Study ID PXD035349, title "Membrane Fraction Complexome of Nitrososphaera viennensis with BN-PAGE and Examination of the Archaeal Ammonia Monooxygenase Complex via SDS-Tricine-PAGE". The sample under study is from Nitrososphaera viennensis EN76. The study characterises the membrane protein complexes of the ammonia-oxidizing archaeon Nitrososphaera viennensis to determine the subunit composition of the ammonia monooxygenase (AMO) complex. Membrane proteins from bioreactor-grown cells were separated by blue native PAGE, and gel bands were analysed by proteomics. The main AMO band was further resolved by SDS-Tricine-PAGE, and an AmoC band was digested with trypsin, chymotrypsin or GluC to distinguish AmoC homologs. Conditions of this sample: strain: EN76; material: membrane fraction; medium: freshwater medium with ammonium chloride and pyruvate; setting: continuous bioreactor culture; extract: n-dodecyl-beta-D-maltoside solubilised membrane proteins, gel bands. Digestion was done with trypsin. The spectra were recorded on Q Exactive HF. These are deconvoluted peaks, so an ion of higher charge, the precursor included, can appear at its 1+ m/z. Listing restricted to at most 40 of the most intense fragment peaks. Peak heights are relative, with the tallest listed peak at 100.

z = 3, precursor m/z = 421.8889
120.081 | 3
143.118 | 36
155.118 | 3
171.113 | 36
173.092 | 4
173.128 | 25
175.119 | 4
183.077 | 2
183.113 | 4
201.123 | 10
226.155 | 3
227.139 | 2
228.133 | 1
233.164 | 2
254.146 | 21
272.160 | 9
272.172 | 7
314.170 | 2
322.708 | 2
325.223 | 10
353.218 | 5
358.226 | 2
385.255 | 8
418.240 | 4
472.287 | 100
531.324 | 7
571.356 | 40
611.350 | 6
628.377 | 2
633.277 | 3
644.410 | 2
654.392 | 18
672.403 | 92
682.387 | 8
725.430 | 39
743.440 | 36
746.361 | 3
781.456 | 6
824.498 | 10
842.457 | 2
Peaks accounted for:
175.119,y1
633.277,y5
746.361,y6
233.164,a2
120.081,F immonium
Call: IFGTVLAHSM(diox)R
ID confidence: long shot
Precursor neutral mass: 1262.645 Da